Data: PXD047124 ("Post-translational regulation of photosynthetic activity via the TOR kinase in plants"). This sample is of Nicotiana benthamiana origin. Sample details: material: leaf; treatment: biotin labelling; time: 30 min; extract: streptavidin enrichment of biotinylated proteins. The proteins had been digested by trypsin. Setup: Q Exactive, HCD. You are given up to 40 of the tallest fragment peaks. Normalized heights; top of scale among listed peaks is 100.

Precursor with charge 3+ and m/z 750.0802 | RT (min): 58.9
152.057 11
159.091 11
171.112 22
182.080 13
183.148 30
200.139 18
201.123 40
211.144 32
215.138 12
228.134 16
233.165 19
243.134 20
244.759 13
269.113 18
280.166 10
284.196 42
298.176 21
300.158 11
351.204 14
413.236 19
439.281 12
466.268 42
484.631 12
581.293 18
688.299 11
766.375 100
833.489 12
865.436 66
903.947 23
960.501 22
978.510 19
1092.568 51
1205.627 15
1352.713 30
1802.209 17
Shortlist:
1. GLIEPISSVFINLVNADFTAK - near certain
Mods: none
Calculated monoisotopic mass: 2247.2151 Da
Mass error: +1.6 ppm
Intensity explained: 75%
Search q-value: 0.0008
Precursor neutral mass: 2247.219 Da
Assignments:
ion	m/z
y7	766.38
y8	865.44
y10	1092.57
b3	284.20
y4	466.27
y2-17	201.12
internal PI	211.14
y12	1352.71
internal PI-28	183.15
y9-18	960.50
b2	171.11
internal PIS	298.18
internal IE	243.13
b4	413.24
y9	978.51
y2-18	200.14
y5	581.29
internal IN	228.13
internal IE-28	215.14
internal PIS-18	280.17